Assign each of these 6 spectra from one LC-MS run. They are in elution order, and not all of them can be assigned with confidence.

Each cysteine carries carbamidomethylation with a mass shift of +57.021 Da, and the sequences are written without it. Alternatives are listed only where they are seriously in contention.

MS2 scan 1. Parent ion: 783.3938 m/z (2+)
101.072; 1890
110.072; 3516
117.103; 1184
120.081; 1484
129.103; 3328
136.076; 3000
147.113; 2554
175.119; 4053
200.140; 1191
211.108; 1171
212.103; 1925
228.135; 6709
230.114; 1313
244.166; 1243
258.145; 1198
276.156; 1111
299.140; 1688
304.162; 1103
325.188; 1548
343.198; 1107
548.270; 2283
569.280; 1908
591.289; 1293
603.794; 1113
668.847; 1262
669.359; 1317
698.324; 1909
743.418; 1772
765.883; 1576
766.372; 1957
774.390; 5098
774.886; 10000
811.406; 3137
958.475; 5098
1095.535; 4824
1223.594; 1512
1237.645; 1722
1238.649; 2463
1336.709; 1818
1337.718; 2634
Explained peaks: 175.119 (y(1)) | 304.162 (y(2)) | 569.280 (y(4)) | 698.324 (y(5)) | 811.406 (y(6)) | 958.475 (y(7)) | 1095.535 (y(8)) | 548.270 (y(8)^2) | 1223.594 (y(9)) | 668.847 (y(10)^2) | 230.114 (b(2)) | 343.198 (b(3)) | 212.103 (b(2)-18) | 325.188 (b(3)-18) | 591.289 (b(5)-17) | 101.072 (a(1)) | 774.390 (prec-18^2) | 774.886 (prec-17^2) | 110.072 (Imm-H) | 120.081 (Imm-F)
Proposed peptide: QTLQHFLEQHER (99%)

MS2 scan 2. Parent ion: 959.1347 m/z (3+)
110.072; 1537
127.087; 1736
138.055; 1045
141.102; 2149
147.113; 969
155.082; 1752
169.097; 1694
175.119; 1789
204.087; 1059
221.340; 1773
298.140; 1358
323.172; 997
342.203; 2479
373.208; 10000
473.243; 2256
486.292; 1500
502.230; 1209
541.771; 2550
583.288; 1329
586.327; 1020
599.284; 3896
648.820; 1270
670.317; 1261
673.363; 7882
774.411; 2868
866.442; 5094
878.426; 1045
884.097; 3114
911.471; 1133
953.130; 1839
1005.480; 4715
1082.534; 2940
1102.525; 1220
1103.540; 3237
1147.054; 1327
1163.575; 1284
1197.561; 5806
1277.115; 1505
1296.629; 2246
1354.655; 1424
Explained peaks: 175.119 (y(1)) | 673.363 (y(6)) | 774.411 (y(7)) | 911.471 (y(8)) | 1082.534 (y(10)) | 541.771 (y(10)^2) | 1197.561 (y(11)) | 599.284 (y(11)^2) | 1296.629 (y(12)) | 648.820 (y(12)^2) | 1005.480 (y(19)^2) | 1103.540 (y(21)^2) | 1147.054 (y(22)^2) | 1277.115 (y(24)^2) | 884.097 (y(25)^3) | 169.097 (b(2)) | 323.172 (b(4)) | 583.288 (b(6)) | 670.317 (b(7)) | 866.442 (b(9)) | 1163.575 (b(12)) | 141.102 (a(2)) | 953.130 (prec-18^3) | 127.087 (PG-28 internal) | 155.082 (PG internal) | 298.140 (PAE internal) | 110.072 (Imm-H)
Proposed peptide: APGPPYSPVPAESESLVN[+0.9840]GNHTPQTATR (90%)

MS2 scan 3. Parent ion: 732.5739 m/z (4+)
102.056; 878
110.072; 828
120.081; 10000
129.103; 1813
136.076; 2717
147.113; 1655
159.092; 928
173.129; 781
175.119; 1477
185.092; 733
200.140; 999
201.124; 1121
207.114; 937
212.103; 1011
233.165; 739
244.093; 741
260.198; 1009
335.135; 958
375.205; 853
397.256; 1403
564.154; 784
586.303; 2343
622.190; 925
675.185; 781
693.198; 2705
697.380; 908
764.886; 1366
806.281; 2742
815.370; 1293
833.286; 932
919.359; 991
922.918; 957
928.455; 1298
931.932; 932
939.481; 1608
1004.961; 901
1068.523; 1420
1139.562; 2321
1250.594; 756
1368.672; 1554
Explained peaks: 147.113 (y(1)) | 260.198 (y(2)) | 397.256 (y(3)) | 697.380 (y(5)) | 939.481 (y(7)) | 1068.523 (y(8)) | 1139.562 (y(9)) | 1368.672 (y(11)) | 1004.961 (y(16)^2) | 564.154 (b(5)) | 693.198 (b(6)) | 806.281 (b(7)) | 919.359 (b(8)) | 129.103 (y(1)-18) | 1250.594 (y(10)-17) | 922.918 (y(15)-17^2) | 675.185 (b(6)-18) | 244.093 (NE internal) | 102.056 (Imm-E) | 110.072 (Imm-H) | 120.081 (Imm-F) | 136.076 (Imm-Y) | 159.092 (Imm-W)
Proposed peptide: CAGCDELIFSNEYTQAENQNWHLK (99%)

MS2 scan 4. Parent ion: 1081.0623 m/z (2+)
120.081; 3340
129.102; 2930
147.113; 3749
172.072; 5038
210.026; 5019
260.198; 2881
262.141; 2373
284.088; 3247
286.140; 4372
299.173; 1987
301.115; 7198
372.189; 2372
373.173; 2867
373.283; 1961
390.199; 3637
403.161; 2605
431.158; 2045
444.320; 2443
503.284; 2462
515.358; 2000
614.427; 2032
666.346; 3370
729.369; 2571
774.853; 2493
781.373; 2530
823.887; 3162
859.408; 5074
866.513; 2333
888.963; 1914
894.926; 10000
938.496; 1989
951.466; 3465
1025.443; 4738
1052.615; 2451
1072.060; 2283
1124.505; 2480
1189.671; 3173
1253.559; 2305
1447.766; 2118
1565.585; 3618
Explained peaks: 147.113 (y(1)) | 260.198 (y(2)) | 373.283 (y(3)) | 444.320 (y(4)) | 515.358 (y(5)) | 614.427 (y(6)) | 866.513 (y(8)) | 1052.615 (y(10)) | 1189.671 (y(11)) | 1447.766 (y(13)) | 888.963 (y(16)^2) | 938.496 (y(17)^2) | 286.140 (b(3)) | 823.887 (b(15)^2) | 859.408 (b(16)^2) | 894.926 (b(17)^2) | 951.466 (b(18)^2) | 129.102 (y(1)-18) | 1072.060 (prec-18^2)
Proposed peptide: GIDVSLEEEHSVHDVAALLK (99%)

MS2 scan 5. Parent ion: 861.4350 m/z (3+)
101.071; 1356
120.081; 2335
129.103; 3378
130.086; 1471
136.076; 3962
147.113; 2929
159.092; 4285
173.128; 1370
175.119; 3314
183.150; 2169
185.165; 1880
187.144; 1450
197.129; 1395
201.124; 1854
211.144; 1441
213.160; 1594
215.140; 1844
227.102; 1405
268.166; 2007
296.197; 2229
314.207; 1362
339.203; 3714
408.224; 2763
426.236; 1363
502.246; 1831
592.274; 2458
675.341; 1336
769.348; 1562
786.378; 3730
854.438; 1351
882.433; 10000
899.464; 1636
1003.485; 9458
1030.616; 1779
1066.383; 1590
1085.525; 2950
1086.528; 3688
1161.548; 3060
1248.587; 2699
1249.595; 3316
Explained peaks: 147.113 (y(1)) | 592.274 (y(5)) | 1003.485 (y(10)) | 502.246 (y(10)^2) | 1161.548 (y(12)) | 769.348 (b(8)) | 882.433 (b(9)) | 129.103 (y(1)-18) | 130.086 (y(1)-17) | 854.438 (a(9)) | 268.166 (GIP internal) | 339.203 (PLQ internal) | 426.236 (PLQS internal) | 101.071 (Imm-Q) | 159.092 (Imm-W)
Proposed peptide: THSGLTDGIPLQSISAPGSGIWSDGK at M+1 (60%); or none of these (40%)

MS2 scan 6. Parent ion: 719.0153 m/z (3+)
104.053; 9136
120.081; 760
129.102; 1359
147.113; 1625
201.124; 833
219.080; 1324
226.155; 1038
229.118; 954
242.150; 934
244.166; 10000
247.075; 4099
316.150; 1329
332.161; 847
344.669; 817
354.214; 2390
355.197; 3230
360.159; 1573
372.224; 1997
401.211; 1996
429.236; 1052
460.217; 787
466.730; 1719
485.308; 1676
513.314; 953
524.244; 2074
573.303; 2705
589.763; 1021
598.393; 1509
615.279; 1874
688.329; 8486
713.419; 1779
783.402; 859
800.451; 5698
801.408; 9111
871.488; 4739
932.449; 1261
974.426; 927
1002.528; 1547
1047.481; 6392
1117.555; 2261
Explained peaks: 147.113 (y(1)) | 244.166 (y(2)) | 372.224 (y(3)) | 485.308 (y(4)) | 598.393 (y(5)) | 713.419 (y(6)) | 800.451 (y(7)) | 871.488 (y(8)) | 1002.528 (y(9)) | 1117.555 (y(10)) | 129.102 (y(1)-18) | 226.155 (y(2)-18) | 354.214 (y(3)-18) | 355.197 (y(3)-17) | 201.124 (ID-28 internal) | 219.080 (DM-28 internal) | 229.118 (ID internal) | 242.150 (LQ internal) | 247.075 (DM internal) | 316.150 (SDI internal) | 429.236 (SDIL internal) | 104.053 (Imm-M) | 120.081 (Imm-F)
Proposed peptide: [+42.0106]-MFTAGIDLM[+15.9949]DMASDILQPK (65%); or [+42.0106]-M[+15.9949]FTAGIDLMDMASDILQPK (25%)

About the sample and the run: The sample under study is from Homo sapiens. Experimental condition: material: kidney tissue; method: LC-MS/MS, Q Exactive HF. The digestion used trypsin. Peptide fragmentation: HCD.